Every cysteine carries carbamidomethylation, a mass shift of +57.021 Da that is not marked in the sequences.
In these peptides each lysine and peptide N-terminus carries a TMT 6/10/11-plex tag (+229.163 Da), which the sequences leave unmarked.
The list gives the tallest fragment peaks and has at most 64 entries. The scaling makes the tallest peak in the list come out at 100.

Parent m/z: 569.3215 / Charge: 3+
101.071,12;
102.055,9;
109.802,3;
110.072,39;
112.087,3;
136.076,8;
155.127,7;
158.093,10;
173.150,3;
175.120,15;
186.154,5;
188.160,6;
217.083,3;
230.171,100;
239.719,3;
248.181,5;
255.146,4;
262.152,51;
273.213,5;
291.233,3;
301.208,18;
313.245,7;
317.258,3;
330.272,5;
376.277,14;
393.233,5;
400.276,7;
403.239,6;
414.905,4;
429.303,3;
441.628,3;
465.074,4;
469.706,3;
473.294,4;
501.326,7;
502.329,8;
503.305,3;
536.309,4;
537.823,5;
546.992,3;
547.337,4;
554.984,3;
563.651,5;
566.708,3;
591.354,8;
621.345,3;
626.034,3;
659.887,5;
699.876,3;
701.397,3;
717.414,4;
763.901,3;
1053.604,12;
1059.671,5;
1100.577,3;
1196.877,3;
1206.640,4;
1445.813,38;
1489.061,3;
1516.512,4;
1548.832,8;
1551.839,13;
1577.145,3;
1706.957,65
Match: AVTPSSEAKDSR
Est. probability: 99%
Other possibilities: n/a
Theoretical neutral mass: 1704.9412 Da
Error: +0.9 ppm
Backbone bonds with an ion: 6 of 11
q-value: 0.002
Precursor neutral mass: 1704.943 Da
Order not fixed by the main ion series: P4-E7, A8-D10
Annotated peaks:
101.071,12 (?);
102.055,9 (imm E);
109.802,3 (?);
110.072,39 (?);
112.087,3 (imm R-NH3);
136.076,8 (?);
155.127,7 (?);
158.093,10 (y1-NH3);
173.150,3 (?);
175.120,15 (y1);
186.154,5 (?);
188.160,6 (?);
217.083,3 (?);
230.171,100 (whole tag);
239.719,3 (?);
248.181,5 (?);
255.146,4 (?);
262.152,51 (y2);
273.213,5 (a1);
291.233,3 (?);
301.208,18 (b1);
313.245,7 (?);
317.258,3 (?);
330.272,5 (?);
376.277,14 (?);
393.233,5 (?);
400.276,7 (b2);
403.239,6 (y5(2+));
414.905,4 (?);
429.303,3 (?);
441.628,3 (?);
465.074,4 (?);
469.706,3 (?);
473.294,4 (?);
501.326,7 (b3);
502.329,8 (?);
503.305,3 (?);
536.309,4 (?);
537.823,5 (?);
546.992,3 (?);
547.337,4 (?);
554.984,3 (?);
563.651,5 (precursor-NH3(3+));
566.708,3 (?);
591.354,8 (?);
621.345,3 (?);
626.034,3 (?);
659.887,5 (?);
699.876,3 (?);
701.397,3 (?);
717.414,4 (y4-NH3);
763.901,3 (?);
1053.604,12 (?);
1059.671,5 (?);
1100.577,3 (?);
1196.877,3 (?);
1206.640,4 (?);
1445.813,38 (?);
1489.061,3 (?);
1516.512,4 (?);
1548.832,8 (?);
1551.839,13 (?);
1577.145,3 (?);
1706.957,65 (?)

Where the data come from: The sample was prepared from Homo sapiens. The protein sample was treated with trypsin for digestion. The peptides were measured on Q Exactive HF-X. Processing: isotope clusters collapsed and converted to charge 1; other peaks left as measured.